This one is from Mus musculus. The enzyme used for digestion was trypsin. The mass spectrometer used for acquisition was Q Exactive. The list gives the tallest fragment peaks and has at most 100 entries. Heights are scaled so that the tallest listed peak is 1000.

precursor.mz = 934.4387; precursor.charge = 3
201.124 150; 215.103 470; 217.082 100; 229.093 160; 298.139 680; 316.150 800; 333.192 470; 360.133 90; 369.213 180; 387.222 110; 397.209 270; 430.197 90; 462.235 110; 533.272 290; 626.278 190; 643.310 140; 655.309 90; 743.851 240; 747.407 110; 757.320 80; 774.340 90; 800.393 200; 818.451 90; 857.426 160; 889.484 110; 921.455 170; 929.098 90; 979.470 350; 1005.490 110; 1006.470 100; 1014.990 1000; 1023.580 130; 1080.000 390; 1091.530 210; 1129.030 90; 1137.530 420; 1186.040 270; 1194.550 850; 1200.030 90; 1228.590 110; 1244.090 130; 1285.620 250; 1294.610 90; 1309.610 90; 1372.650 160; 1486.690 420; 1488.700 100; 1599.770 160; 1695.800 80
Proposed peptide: VDTVNNMADELINSGHSDAATIAEWK
Chance of being right: 99%
PTMs: none; Chemical formula: C118H185N33O44S; Monoisotopic mass: 2800.2974 Da; Intensity explained: 61%; Organism: Mus musculus; Residues the ladder does not order: V1-D2, V4-N6, A8-D9, E10-L11, S17-D18, T21-I22, W25-K26
Peak annotations: 201.124 -> int TV; 215.103 -> b2; 217.082 -> int DT; 229.093 -> int NN; 298.139 -> b3-H2O; 316.150 -> b3; 333.192 -> y2; 360.133 -> int NNM; 397.209 -> b4-H2O; 430.197 -> int DTVN; 462.235 -> y3; 533.272 -> y4; 626.278 -> b6-NH3; 643.310 -> b6; 743.851 -> y14^2; 747.407 -> y6; 757.320 -> b7-NH3; 774.340 -> b7; 800.393 -> y15^2; 818.451 -> y7; 889.484 -> y8; 921.455 -> y17^2; 1005.490 -> y19-H2O^2; 1080.000 -> y20^2; 1091.530 -> y10; 1228.590 -> y11; 1285.620 -> y12; 1372.650 -> y13; 1486.690 -> y14; 1599.770 -> y15